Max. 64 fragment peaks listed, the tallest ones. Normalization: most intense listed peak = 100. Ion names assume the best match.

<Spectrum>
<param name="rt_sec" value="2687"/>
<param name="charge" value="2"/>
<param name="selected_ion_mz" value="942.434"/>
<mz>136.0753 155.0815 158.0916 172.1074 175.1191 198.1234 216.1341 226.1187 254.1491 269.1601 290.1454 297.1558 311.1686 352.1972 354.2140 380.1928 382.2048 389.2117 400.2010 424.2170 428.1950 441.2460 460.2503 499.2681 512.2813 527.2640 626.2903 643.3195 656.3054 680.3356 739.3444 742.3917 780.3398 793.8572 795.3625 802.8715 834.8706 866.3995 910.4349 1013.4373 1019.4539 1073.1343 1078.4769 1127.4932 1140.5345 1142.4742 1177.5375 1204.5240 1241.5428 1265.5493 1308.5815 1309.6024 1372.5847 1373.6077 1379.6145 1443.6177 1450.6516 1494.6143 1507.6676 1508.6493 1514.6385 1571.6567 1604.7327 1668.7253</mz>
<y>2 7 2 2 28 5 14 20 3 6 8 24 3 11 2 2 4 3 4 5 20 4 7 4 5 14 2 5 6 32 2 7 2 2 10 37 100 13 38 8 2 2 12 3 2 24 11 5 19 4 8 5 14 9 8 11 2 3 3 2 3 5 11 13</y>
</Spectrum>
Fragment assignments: 175.1191 y1; 290.1454 y2; 389.2117 y3; 460.2503 y4; 680.3356 y6; 795.3625 y7; 866.3995 y8; 1013.4373 y9; 1142.4742 y10; 1241.5428 y11; 1372.5847 y12; 1443.6177 y13; 1668.7253 y16; 834.8706 y16++; 216.1341 b2; 441.2460 b5; 512.2813 b6; 643.3195 b7; 742.3917 b8; 1204.5240 b12; 158.0916 y1-NH3; 1078.4769 y10-CH4SO; 1308.5815 y12-CH4SO; 1379.6145 y13-CH4SO; 1450.6516 y14-CH4SO; 1604.7327 y16-CH4SO; 802.8715 y16-CH4SO++; 198.1234 b2-H2O; 352.1972 b4-H2O; 424.2170 b5-NH3; 626.2903 b7-NH3; 1140.5345 b12-CH4SO; 910.4349 parent-CH4SO++; 155.0815 internal PG; 226.1187 internal PGA; 297.1558 internal PGAA; 354.2140 internal KPGA; 428.1950 internal PGAAM; 527.2640 internal PGAAMV; 136.0753 immonium Y
Candidates, best first:
1. SKPGAAMVEM[Oxidation]ADGYAVDR, near certain, 99%
Mods: oxidation on M10
Calculated monoisotopic mass: 1882.8553 Da
Matched intensity: 86%
Bond coverage: 13 of 17
From protein: Heterogeneous nuclear ribonucleoprotein L (Hnrnpl, Q8R081)
Location: 414-431
Taxon: Mus musculus
Residues whose order the peaks leave open: S1-K2, P3-A5, G13-Y14

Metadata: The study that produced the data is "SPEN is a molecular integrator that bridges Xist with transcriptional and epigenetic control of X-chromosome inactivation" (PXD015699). The origin of the sample is Mus musculus. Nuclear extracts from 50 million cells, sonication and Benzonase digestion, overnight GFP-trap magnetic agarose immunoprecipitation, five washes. The sample: material: nuclear extract; extract: GFP-trap immunoprecipitate. Proteolysis was carried out with trypsin. Recorded with HCD fragmentation (instrument: Q Exactive HF-X).